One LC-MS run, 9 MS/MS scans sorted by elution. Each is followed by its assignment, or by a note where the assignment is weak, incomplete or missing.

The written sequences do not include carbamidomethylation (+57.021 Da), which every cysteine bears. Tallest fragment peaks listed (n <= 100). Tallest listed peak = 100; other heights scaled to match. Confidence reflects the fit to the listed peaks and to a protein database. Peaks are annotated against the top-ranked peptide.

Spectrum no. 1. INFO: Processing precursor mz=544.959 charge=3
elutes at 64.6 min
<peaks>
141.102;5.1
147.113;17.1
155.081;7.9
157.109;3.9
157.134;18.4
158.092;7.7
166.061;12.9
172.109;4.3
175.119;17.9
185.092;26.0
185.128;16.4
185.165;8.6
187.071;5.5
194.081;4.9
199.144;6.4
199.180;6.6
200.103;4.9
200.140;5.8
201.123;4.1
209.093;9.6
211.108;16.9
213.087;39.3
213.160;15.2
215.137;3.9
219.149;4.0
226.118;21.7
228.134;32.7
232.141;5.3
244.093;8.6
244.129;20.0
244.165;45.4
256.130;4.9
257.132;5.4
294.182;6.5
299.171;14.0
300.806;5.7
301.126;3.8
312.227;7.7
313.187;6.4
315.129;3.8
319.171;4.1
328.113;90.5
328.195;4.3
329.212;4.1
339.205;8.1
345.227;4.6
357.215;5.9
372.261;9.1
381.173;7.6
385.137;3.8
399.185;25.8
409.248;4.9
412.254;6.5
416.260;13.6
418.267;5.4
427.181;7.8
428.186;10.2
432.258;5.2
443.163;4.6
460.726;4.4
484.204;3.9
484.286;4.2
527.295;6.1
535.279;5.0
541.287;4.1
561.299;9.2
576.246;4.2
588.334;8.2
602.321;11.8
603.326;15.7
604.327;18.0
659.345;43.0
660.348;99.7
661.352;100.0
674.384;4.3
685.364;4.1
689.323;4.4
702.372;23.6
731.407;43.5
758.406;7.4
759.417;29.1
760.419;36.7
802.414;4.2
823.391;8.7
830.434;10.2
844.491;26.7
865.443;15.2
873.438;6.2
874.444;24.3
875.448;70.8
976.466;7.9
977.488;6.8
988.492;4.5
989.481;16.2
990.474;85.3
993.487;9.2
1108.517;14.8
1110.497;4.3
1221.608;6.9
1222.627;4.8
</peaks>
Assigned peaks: 244.165 = y2, 659.345 = y11-17^2, 228.134 = b2, 702.372 = y6, 147.113 = y1, 211.108 = b2-17, 865.443 = y7, 1108.517 = y9, 299.171 = b3, 993.487 = y8, 372.261 = y3, 588.334 = y5, 976.466 = y8-17, 1221.608 = y10, 412.254 = b4, 200.140 = a2
ID: VQALLDQYNSQ(deam)KPK (75%) / VQALLDQYN(deam)SQKPK (20%)
These differ only in where the modification sits.

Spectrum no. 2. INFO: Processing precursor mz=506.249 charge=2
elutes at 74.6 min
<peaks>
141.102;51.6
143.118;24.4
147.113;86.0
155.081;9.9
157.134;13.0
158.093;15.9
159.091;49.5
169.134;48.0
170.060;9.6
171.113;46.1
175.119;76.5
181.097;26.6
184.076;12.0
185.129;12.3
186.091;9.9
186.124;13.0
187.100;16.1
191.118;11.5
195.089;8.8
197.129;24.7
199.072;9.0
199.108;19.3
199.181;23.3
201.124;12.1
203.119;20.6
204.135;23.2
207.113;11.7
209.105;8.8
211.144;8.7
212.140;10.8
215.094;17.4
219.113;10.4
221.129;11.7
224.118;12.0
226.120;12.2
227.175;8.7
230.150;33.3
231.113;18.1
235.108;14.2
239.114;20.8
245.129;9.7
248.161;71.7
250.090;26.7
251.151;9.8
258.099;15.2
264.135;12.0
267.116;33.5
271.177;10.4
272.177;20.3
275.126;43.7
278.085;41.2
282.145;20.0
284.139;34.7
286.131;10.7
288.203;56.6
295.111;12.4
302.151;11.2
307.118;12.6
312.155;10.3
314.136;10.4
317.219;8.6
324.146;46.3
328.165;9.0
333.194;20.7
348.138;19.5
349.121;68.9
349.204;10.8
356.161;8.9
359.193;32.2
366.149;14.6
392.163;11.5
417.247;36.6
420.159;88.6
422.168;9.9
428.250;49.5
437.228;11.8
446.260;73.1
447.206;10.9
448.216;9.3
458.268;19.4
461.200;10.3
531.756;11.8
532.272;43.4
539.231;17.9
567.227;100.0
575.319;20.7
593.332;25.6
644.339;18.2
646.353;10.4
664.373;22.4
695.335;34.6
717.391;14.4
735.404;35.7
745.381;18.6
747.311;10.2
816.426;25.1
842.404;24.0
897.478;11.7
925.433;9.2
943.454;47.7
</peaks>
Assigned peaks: nothing assigned
ID: none found

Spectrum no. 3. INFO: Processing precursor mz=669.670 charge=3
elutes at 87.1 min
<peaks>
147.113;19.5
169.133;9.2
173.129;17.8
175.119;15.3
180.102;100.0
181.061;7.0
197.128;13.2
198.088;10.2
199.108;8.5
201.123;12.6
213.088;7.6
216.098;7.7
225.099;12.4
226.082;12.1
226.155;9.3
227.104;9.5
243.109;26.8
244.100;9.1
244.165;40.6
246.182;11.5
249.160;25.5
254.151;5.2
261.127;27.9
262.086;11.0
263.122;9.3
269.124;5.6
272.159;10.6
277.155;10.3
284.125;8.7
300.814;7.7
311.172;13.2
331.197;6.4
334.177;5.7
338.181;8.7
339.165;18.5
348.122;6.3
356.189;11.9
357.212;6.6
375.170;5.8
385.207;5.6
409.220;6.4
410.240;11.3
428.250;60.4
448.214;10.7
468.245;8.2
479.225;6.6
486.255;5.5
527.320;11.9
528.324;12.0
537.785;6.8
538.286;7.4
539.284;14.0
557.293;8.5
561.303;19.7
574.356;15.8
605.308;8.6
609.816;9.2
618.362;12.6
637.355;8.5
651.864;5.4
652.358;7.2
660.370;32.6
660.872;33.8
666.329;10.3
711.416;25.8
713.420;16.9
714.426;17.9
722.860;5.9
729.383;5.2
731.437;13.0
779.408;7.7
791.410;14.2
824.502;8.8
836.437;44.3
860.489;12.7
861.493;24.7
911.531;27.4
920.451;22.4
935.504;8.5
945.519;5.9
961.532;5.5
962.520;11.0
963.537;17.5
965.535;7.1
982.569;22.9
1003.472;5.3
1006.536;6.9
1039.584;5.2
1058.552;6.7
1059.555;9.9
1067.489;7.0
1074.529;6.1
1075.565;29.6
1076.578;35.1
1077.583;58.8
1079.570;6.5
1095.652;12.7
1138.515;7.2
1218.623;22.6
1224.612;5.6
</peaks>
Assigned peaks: 836.437 = y8, 249.160 = a2, 1218.623 = y12, 175.119 = y1, 666.329 = y6, 277.155 = b2, 609.816 = y12^2, 935.504 = y9, 779.408 = y7, 1006.536 = y10, 722.860 = y14^2, 334.177 = b3
ID: YLGTQPEPDAVGLD(-h2o)SGHIR (25%) / YLGTQPEPDAVGLDS(-h2o)GHIR (10%)
These differ only in where the modification sits.

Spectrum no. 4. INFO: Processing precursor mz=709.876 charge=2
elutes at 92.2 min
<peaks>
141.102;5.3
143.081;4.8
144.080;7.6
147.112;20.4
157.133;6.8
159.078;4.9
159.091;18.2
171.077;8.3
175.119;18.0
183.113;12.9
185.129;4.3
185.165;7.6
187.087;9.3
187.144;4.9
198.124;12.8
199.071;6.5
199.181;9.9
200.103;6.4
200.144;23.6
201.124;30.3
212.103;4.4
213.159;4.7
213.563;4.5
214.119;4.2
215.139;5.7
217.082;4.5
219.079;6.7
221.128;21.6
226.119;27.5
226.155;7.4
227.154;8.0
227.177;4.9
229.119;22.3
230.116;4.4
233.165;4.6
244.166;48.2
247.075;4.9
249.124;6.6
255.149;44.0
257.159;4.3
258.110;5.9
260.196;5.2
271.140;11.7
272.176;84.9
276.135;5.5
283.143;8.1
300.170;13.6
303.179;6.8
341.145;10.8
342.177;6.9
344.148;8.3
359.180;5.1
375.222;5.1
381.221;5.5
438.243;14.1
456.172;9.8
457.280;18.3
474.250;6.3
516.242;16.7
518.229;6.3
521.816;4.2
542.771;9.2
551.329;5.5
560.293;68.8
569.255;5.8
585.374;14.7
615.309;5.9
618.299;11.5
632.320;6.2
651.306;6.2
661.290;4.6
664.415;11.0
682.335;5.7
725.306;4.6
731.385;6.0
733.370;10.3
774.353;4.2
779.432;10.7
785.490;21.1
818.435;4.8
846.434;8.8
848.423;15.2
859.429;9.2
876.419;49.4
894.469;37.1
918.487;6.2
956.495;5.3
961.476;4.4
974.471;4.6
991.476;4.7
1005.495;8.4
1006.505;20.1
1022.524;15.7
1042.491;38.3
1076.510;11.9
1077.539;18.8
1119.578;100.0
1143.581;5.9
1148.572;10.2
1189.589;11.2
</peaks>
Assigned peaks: 1119.578 = y10, 272.176 = a2, 560.293 = y10^2, 244.166 = y2, 894.469 = y8, 147.112 = y1, 159.091 = immonium W, 1022.524 = y9, 438.243 = y4, 300.170 = b2, 664.415 = y6, 341.145 = int. PQN(deam), 779.432 = y7, 456.172 = int. PQN(deam)D, 1005.495 = y9-17, 226.155 = y2-18, 569.255 = int. PQN(deam)DL, 682.335 = int. PQN(deam)DLL, 381.221 = y3, 551.329 = y5
ID: WIPQN(deam)DLLGHPK (30%) / WLPQN(deam)DLLGHPK (30%) / WLPQN(deam)DILGHPK (30%)
Mass alone cannot separate the I and L versions.

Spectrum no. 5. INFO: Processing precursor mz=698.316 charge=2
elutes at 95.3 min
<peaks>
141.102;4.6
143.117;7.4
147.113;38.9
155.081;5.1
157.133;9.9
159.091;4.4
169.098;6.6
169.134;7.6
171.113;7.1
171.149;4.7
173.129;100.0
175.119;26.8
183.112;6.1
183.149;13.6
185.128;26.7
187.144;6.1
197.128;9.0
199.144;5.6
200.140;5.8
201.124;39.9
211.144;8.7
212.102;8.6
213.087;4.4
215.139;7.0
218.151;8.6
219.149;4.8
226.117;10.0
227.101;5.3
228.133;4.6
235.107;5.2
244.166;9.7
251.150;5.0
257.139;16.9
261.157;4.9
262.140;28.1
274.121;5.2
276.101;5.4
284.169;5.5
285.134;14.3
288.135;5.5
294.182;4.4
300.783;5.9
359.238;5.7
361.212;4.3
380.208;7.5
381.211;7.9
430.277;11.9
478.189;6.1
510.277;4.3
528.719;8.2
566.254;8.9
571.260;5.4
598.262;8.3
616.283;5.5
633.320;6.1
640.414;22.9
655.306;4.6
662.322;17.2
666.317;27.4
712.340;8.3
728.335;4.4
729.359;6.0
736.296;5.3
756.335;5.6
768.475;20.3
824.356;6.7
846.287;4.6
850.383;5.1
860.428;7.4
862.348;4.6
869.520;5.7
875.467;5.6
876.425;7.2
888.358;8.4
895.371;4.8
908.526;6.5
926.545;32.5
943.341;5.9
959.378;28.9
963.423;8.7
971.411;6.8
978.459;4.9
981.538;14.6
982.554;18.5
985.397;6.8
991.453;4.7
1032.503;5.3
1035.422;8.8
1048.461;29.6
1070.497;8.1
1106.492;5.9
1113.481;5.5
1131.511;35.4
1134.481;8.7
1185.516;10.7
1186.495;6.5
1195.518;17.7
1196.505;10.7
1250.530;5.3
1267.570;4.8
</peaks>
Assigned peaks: nothing assigned
ID: not identified

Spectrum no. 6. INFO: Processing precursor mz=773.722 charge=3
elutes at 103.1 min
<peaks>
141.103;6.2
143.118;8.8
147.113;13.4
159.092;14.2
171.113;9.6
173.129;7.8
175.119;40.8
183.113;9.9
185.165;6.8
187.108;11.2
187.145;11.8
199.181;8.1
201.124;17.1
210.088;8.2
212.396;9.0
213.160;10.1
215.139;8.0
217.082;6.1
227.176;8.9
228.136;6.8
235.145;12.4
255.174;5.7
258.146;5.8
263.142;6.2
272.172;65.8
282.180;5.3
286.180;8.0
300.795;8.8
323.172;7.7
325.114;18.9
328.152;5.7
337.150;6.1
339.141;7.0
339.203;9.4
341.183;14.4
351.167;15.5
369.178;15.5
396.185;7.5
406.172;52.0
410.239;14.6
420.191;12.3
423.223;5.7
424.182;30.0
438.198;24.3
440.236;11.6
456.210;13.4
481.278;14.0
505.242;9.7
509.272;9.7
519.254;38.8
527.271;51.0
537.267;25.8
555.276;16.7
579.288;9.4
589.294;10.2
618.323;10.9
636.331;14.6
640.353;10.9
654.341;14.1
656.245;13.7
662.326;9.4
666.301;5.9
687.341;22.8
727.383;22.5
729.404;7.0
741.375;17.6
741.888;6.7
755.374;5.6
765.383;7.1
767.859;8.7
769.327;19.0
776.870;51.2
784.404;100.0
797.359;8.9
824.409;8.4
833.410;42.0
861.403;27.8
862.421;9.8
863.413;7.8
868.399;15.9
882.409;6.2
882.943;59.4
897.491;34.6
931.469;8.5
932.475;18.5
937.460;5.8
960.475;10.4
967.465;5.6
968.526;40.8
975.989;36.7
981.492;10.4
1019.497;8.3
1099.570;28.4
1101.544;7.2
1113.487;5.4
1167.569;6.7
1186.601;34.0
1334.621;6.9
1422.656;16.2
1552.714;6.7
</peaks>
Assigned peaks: 784.404 = y8, 882.943 = y18^2, 776.870 = y16^2, 527.271 = y5, 833.410 = y17^2, 175.119 = y1, 968.526 = y10, 975.989 = y20^2, 897.491 = y9, 1186.601 = y12, 1099.570 = y11, 537.267 = b6-18, 438.198 = b5-18, 727.383 = y7, 932.475 = y19^2, 201.124 = int. IS, 555.276 = b6, 1422.656 = b15, 369.178 = b4, 351.167 = b4-18, 636.331 = b7-18, 341.183 = a4, 654.341 = b7, 456.210 = b5, 187.145 = int. TI-28, 440.236 = y4, 187.108 = int. SV, 640.353 = y6, 960.475 = b21-17^2, 213.160 = int. VL, 183.113 = int. IS-18, 171.113 = int. LG, 662.326 = y13^2, 143.118 = int. LG-28, 767.859 = y16-18^2, 931.469 = b20-18^2, 824.409 = y17-18^2, 215.139 = int. TI, 173.129 = int. IS-28, 1334.621 = b14-17, 228.136 = int. LGG, 185.165 = int. VL-28, 1552.714 = y16, 258.146 = int. IGS
ID: N(-nh3)GTISVVLGGDHSMAIGSISGHAR (70%)

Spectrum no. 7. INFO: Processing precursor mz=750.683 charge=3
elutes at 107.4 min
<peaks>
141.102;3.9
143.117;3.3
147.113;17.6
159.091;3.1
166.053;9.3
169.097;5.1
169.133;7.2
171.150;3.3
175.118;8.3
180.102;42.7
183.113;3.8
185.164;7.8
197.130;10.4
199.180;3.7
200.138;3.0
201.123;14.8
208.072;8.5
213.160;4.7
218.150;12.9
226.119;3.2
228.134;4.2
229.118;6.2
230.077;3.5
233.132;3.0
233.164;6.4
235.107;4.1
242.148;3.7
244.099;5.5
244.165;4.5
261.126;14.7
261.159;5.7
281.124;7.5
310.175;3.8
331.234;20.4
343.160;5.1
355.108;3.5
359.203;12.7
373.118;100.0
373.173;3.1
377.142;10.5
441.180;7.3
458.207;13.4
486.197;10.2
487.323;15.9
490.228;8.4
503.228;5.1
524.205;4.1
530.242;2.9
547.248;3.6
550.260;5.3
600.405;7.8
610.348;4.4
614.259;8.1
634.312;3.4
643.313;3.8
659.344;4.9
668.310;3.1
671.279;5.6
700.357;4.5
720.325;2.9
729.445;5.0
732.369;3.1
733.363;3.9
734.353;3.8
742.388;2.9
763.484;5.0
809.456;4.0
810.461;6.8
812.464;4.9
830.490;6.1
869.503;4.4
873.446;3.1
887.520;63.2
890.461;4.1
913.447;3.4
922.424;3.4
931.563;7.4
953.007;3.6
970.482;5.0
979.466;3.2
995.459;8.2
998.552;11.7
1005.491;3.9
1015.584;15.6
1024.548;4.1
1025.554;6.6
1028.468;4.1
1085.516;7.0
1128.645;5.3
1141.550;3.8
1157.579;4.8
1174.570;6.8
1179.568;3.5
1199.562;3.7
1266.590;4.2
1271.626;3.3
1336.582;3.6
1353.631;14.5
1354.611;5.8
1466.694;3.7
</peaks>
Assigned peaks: 147.113 = y1, 261.126 = b2, 1353.631 = y12, 197.130 = b2-64, 995.459 = y17^2, 1266.590 = y11, 890.461 = y7, 1005.491 = y8, 310.175 = y2, 1466.694 = y13, 1336.582 = y12-17, 1179.568 = y10, 634.312 = y5, 873.446 = y7-17, 373.173 = y6-17^2, 668.310 = y12-18^2, 233.132 = a2
ID: LM(ox)FNDFLSSSSDKQN(-nh3)NLYK (15%) / LM(ox)FNDFLSSSSDKQNN(-nh3)LYK (15%)
These differ only in where the modification sits.

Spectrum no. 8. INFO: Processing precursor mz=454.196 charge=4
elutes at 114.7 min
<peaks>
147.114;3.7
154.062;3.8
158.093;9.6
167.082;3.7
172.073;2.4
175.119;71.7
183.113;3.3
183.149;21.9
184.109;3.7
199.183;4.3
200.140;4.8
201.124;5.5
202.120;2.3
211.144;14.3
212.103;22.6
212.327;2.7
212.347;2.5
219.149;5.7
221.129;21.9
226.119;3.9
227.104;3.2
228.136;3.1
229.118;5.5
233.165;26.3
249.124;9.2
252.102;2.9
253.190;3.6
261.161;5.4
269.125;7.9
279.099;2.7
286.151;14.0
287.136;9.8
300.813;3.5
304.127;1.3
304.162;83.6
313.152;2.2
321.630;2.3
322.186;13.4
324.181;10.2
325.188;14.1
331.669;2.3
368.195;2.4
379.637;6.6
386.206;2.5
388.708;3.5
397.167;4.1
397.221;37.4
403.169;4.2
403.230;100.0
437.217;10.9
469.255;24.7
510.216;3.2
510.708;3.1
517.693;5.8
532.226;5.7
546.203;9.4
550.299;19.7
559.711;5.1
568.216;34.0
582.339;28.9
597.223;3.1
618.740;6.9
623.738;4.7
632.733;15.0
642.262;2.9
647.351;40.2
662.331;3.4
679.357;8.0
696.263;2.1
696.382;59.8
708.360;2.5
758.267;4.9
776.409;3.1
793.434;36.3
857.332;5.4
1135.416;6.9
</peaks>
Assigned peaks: 403.230 = y3, 304.162 = y2, 175.119 = y1, 221.129 = a2, 550.299 = y4, 286.151 = y2-18, 287.136 = y2-17, 158.093 = y1-17, 249.124 = b2, 1135.416 = b9, 857.332 = b7, 758.267 = b6, 386.206 = y3-17, 202.120 = y3^2
ID: TFVQEDVYDEFVER, carrying a calcium ion in place of two protons (+37.947 Da) at an undetermined site (90%)

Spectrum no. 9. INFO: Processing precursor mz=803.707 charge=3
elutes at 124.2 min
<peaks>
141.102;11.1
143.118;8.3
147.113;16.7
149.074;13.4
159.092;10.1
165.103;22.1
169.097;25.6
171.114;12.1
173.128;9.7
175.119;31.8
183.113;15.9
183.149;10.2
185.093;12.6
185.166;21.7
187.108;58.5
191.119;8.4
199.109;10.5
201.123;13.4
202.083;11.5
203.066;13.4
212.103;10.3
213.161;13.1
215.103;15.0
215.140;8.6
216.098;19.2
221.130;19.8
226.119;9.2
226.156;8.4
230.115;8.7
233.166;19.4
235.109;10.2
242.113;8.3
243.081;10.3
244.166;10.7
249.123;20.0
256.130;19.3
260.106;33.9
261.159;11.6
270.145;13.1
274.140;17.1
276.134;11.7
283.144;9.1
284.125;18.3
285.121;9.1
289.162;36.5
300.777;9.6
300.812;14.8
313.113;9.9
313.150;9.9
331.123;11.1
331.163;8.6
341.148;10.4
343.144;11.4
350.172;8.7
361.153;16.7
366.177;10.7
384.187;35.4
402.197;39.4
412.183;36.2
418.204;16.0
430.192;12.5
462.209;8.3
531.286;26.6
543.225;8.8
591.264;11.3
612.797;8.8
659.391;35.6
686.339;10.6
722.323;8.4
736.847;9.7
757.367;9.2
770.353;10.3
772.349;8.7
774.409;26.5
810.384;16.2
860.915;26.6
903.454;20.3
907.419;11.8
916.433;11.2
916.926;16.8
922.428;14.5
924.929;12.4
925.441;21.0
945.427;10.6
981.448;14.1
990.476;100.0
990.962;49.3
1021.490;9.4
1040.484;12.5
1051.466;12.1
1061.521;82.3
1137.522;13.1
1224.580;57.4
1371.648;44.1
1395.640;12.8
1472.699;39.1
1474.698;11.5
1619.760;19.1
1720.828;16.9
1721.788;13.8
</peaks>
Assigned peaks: 990.476 = y8, 1061.521 = y9, 187.108 = int. N(deam)V-28, 1224.580 = y10, 1371.648 = y11, 402.197 = a5, 1472.699 = y12, 289.162 = y2, 412.183 = b5-18, 659.391 = y5, 260.106 = int. MQ, 175.119 = y1, 531.286 = y4, 860.915 = y14^2, 774.409 = y6, 903.454 = y7, 249.123 = int. TF, 221.130 = int. TF-28, 216.098 = b3, 1619.760 = y13, 1720.828 = y14, 361.153 = int. MQT, 810.384 = y13^2, 418.204 = y3, 215.103 = int. N(deam)V, 981.448 = y16-18^2, 203.066 = int. SN(deam), 430.192 = b5, 924.929 = y15^2, 343.144 = int. MQT-18, 916.433 = y15-17^2, 331.123 = b4, 686.339 = y11^2, 212.103 = int. QT-18, 235.109 = int. YA, 313.113 = b4-18, 736.847 = y12^2, 612.797 = y10^2, 543.225 = b6-18, 230.115 = int. QT, 350.172 = int. TFT
ID: AGSN(deam)VMQTFTFYASEDKLENR (80%) / AGSNVMQ(deam)TFTFYASEDKLENR (20%)
These differ only in where the modification sits.

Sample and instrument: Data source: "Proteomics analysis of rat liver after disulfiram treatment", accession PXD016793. The biological material was derived from Rattus norvegicus. Recorded for this sample: strain: Sprague-Dawley; material: liver; treatment: disulfiram; dose: 100 mg/kg body weight; medium: standard diet; time: 12 weeks. The peptides result from digestion with trypsin. Acquisition: HCD on Q Exactive.